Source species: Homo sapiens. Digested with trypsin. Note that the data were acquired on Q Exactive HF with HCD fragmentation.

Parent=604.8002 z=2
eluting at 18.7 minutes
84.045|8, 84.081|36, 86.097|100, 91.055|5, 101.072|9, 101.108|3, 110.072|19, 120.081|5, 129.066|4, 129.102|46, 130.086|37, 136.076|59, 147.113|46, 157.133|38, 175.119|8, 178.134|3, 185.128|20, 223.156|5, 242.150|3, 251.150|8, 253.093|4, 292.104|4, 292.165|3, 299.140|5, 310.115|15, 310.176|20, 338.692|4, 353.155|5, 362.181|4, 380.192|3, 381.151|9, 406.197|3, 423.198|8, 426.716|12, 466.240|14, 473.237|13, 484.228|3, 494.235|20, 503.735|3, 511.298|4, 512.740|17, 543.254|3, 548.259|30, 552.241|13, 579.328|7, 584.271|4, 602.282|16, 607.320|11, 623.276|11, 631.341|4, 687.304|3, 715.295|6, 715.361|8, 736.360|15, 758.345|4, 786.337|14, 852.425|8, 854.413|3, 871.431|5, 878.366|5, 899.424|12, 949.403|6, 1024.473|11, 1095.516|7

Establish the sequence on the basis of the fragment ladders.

For precursor m/z 604.8002 and charge 2+: neutral mass 1207.586 Da.

y ladder, read from the C-terminal end, beginning with water plus a proton (19.018):
y1 147.113: +128.095 = K
y2 310.176: +163.063 = Y
y3 473.237: +163.061 = Y
y4 602.282: +129.045 = E
y5 715.361: +113.079 = L/I
y6 852.425: +137.064 = H
y8 1024.473: +172.048 = tentatively D + G, order unknown
y9 1095.516: +71.043 = A
Step from the last y ion to MH+: 113.08 = L/I

b ladder, starting at 1.007 for a proton, read from the N-terminus:
b2 185.128: +184.121 = tentatively A + L/I, order unknown
b3 242.150: +57.022 = G
b5 494.235: +252.085 = tentatively D + H, order unknown
b6 607.320: +113.085 = L/I
b7 736.360: +129.040 = E
b8 899.424: +163.064 = Y
Going from the last b ion to the whole peptide (MH+ minus water): 291.16 = tentatively K + Y, order unknown

Given the precursor mass, the b ion at 242.150 and the y ion at 852.425 break bonds that are 115.03 apart: D

The peptide comes out as LAGDHIEYYK, calculated mass 1207.587 Da. The masses do not tell L from I, so that choice is not read from the ladders.

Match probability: 0.99
Peak assignments:
147.11 → y1
310.18 → y2
473.24 → y3
602.28 → y4
715.36 → y5
852.43 → y6
426.72 → y6(2+)
484.23 → y7(2+)
1024.47 → y8
512.74 → y8(2+)
1095.52 → y9
548.26 → y9(2+)
185.13 → b2
242.15 → b3
494.24 → b5
607.32 → b6
736.36 → b7
899.42 → b8
129.10 → y1-H2O
130.09 → y1-NH3
292.17 → y2-H2O
584.27 → y4-H2O
503.74 → y8-H2O(2+)
157.13 → a2
466.24 → a5
579.33 → a6
871.43 → a8
101.07 → int. AG-CO
129.07 → int. AG
223.16 → int. HI-CO
251.15 → int. HI
253.09 → int. DH
310.12 → int. GDH
362.18 → int. HIE-H2O
380.19 → int. HIE
381.15 → int. AGDH
406.20 → int. IEY
423.20 → int. GDHI
543.25 → int. HIEY
84.05 → immonium E-H2O
84.08 → immonium K-NH3
86.10 → immonium L/I
101.11 → immonium K
110.07 → immonium H
136.08 → immonium Y